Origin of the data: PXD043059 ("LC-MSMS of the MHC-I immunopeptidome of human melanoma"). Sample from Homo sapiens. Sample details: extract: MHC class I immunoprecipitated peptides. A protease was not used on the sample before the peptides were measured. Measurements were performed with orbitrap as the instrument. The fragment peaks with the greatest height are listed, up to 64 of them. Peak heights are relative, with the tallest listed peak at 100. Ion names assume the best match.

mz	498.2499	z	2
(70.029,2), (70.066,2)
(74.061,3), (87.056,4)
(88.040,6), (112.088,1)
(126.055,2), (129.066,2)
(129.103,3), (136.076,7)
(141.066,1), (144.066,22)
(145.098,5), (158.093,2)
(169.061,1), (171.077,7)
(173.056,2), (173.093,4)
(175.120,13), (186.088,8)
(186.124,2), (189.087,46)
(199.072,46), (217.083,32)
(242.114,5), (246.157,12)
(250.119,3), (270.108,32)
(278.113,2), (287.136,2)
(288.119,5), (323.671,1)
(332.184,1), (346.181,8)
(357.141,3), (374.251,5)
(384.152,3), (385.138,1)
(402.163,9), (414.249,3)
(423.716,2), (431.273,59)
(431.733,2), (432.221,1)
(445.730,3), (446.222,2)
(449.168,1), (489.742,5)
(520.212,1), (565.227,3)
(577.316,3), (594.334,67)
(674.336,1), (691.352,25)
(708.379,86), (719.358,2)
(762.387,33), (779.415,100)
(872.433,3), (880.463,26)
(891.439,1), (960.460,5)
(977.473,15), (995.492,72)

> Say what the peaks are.
y1+ +R	175.120
y2+ +A	246.157
y3+ +K	374.251
y4+ +G	431.273
y5+ +Y	594.334
y6+ +N	708.379
y7+ +A	779.415
y8+ +T	880.463
b2+ +DT	217.083
b3+ +A	288.119
b4+ +N	402.163
b5+ +Y	565.227
y1-NH3+	158.093
y4-NH3+	414.249
y5-NH3+	577.316
y6-NH3+	691.352
y6-NH3++	346.181
y7-NH3+	762.387
y8-H2O++	431.733
y8-NH3++	432.221
b2-H2O+	199.072
b3-H2O+	270.108
b4-H2O+	384.152
b4-NH3+	385.138
a1+	88.040
a2+	189.087
precursor-NH3++	489.742
precursor+	995.492
int TA-CO	145.098
int TA	173.093
int AN	186.088
int GK	186.124
int NY-CO	250.119
int NY	278.113
int TAN	287.136
immonium T	74.061
immonium N	87.056
immonium R-NH3	112.088
immonium Y	136.076

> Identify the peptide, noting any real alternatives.
DTANYGKAR (99%)

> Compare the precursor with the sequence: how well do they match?
That is an error of +2.0 ppm, since the calculated m/z is 498.2489.

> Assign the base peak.
The ion y7+ gives the peak at m/z 779.415; it corresponds to the last 7 residues (ANYGKAR), charge 1+.